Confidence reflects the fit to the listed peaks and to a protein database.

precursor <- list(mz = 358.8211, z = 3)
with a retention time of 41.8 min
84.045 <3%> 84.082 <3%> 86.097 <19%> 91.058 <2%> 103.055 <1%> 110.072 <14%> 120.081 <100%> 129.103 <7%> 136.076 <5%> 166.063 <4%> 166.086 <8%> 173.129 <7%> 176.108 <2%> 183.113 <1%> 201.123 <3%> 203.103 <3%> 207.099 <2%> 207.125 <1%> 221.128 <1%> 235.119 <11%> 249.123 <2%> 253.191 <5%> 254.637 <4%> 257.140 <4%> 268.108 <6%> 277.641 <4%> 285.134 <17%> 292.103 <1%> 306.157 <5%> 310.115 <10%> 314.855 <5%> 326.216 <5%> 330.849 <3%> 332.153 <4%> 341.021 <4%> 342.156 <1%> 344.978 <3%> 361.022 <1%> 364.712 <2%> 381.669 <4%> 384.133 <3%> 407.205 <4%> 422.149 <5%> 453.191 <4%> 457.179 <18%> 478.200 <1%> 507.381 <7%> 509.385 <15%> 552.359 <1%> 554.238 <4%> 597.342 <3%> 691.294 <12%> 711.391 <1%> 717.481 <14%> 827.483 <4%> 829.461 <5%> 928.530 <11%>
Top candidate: FHGDPHAM[Oxidation]F, 0.99
Formula: C49H63N13O13S | Theoretical neutral mass: 1073.4389 Da | Precursor error: +2.4 ppm | From protein: DnaJ homolog subfamily B member 1 (DNAJB1, P25685) | Protein positions: 94-102 | Taxon: Homo sapiens | Neutral mass: 1073.441 Da
Fragment assignments: 110.072 Imm-H, 120.081 Imm-F, 166.086 y1, 207.125 internal PH-CO, 235.119 internal PH, 249.123 y2-CH4SO, 257.140 a2, 285.134 b2, 306.157 internal PHA, 310.115 internal HGD, 342.156 b3, 381.669 b7^2, 453.191 internal PHAM[Oxidation], 457.179 b4, 554.238 b5, 691.294 b6

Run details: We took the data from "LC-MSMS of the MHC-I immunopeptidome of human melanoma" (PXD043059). Sample: Homo sapiens. Sample conditions: extract: MHC class I immunoprecipitated peptides. No enzymatic digestion preceded the measurement of these peptides. Spectra were acquired on orbitrap.